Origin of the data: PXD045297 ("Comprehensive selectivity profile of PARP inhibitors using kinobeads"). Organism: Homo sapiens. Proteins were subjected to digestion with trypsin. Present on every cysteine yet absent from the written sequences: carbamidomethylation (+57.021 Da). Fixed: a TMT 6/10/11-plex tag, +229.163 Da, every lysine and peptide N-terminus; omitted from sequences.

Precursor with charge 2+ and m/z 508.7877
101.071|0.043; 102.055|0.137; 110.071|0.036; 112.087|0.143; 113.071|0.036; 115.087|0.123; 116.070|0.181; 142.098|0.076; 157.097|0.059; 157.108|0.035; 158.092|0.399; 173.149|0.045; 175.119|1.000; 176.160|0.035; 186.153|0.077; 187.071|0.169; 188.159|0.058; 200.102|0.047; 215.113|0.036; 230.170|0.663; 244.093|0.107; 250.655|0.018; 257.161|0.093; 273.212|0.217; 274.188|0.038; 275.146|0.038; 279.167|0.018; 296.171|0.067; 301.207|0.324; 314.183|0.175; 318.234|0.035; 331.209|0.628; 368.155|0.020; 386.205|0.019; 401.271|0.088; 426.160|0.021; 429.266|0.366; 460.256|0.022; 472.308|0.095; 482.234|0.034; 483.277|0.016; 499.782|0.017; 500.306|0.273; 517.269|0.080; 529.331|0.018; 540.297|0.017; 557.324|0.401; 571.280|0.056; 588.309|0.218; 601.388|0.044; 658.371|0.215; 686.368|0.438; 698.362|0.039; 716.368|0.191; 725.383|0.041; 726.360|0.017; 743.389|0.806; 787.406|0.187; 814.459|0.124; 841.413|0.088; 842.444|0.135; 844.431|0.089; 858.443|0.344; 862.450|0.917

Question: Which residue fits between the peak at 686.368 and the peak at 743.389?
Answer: Taking the difference yields 57.021, in agreement with glycine (G), residue mass 57.021.

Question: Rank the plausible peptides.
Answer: AQAGEGVR (99%)

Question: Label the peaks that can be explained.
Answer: 175.119 (y1); 274.188 (y2); 331.209 (y3); 460.256 (y4); 517.269 (y5); 588.309 (y6); 716.368 (y7); 301.207 (b1); 429.266 (b2); 500.306 (b3); 557.324 (b4); 686.368 (b5); 743.389 (b6); 157.108 (y1-18); 158.092 (y1-17); 257.161 (y2-17); 314.183 (y3-17); 571.280 (y6-17); 698.362 (y7-18); 483.277 (b3-17); 540.297 (b4-17); 725.383 (b6-18); 726.360 (b6-17); 273.212 (a1); 401.271 (a2); 472.308 (a3); 529.331 (a4); 658.371 (a5); 499.782 (prec-18^2+); 157.097 (internal GV); 187.071 (internal GE); 200.102 (internal QA); 244.093 (internal GEG); 101.071 (Q immonium); 102.055 (E immonium); 112.087 (R-17 immonium); 230.170 (tag ion)

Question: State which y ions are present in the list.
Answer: y1, y2, y3, y4, y5, y6 and y7.

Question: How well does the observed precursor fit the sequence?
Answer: The m/z should be 508.7880 in theory, so the error is -0.5 ppm.

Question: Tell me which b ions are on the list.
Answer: b1, b2, b3, b4, b5 and b6.